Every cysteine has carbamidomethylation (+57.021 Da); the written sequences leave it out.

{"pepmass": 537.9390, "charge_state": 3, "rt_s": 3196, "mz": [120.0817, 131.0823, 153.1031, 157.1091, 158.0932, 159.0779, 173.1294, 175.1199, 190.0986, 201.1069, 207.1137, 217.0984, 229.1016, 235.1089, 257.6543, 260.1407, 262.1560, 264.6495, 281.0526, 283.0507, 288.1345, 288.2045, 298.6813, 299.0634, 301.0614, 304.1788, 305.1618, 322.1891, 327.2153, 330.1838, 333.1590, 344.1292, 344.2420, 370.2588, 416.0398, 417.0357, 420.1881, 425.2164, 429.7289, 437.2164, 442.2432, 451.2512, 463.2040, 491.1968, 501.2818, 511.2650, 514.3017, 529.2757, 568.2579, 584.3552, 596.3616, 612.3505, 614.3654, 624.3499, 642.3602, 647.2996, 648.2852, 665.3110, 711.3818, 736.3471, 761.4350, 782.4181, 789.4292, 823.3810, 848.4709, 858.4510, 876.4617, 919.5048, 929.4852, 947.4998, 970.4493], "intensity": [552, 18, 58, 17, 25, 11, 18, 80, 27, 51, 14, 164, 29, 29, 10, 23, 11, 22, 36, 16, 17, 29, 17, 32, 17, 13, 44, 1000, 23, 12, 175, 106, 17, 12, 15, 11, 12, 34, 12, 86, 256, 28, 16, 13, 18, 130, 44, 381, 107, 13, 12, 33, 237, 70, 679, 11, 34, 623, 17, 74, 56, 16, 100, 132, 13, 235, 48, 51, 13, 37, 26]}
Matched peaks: 175.12 (y1 +R), 322.19 (y2 +F), 437.22 (y3 +D), 568.26 (y4 +M), 665.31 (y5 +P), 333.16 (y5++), 736.35 (y6 +A), 823.38 (y7 +S), 970.45 (y8 +F), 327.22 (b3 +RGI), 442.24 (b4 +D), 529.28 (b5 +S), 642.36 (b6 +L), 789.43 (b7 +F), 876.46 (b8 +S), 947.50 (b9 +A), 157.11 (y1-H2O), 158.09 (y1-NH3), 304.18 (y2-H2O), 305.16 (y2-NH3), 420.19 (y3-NH3), 647.30 (y5-H2O), 648.29 (y5-NH3), 425.22 (b4-NH3), 511.27 (b5-H2O), 624.35 (b6-H2O), 858.45 (b8-H2O), 429.73 (b8-H2O++), 929.49 (b9-H2O), 501.28 (a5), 614.37 (a6), 761.44 (a7), 848.47 (a8), 919.50 (a9), 131.08 (internal SA-CO), 159.08 (internal SA), 201.11 (internal PM-CO), 207.11 (internal FS-CO), 217.10 (internal FS-H2O), 229.10 (internal PM), 235.11 (internal FS), 344.13 (internal PMD), 491.20 (internal PMDF), 120.08 (immonium F)
Putative peptide: RGIDSLFSAPMDFR
Confidence: 0.99
Molecular formula: C71H110N20O21S
Precursor neutral mass: 1610.795 Da

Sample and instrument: The sample under study is from Homo sapiens. Fragmentation mode: HCD.